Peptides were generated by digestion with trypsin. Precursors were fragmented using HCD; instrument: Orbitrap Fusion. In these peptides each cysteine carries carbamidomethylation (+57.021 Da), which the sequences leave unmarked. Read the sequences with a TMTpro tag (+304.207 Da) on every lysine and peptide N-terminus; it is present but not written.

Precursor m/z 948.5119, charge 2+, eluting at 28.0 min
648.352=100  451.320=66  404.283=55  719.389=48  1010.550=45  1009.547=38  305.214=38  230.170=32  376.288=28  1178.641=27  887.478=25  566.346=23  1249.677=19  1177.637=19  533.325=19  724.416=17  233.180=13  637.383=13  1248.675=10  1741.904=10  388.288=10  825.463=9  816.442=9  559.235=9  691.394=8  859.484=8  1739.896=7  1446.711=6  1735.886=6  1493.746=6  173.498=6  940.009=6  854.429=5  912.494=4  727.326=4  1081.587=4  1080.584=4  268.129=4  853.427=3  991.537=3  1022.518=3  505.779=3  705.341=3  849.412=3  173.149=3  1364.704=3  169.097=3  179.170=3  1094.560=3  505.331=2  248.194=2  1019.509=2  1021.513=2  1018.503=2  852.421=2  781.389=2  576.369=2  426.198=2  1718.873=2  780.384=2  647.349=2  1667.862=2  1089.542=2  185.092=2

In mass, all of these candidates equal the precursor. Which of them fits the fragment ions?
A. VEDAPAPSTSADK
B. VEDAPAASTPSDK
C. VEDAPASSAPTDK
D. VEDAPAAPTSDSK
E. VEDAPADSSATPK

A, VEDAPAPSTSADK. Matched ions (b and y): 16 for A, 12 for B, 12 for C, 11 for D and 12 for E.

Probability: 0.99
Interpreted peaks:
internal AP 169.097
internal PS 185.092
intact tag 305.214
a1 376.288
b1 404.283
y1 451.320
a2 505.331
b2 533.325
internal PSTSAD 559.235
y2 566.346
y3 637.383
b3 648.352
a4 691.394
b4 719.389
y4 724.416
b5 816.442
y5 825.463
a6 859.484
b6 887.478
y6 912.494
y7-H2O 991.537
y7 1009.547
y7 13C 1010.550
y8 1080.584
y8 13C 1081.587
y9 1177.637
y9 13C 1178.641
y10 1248.675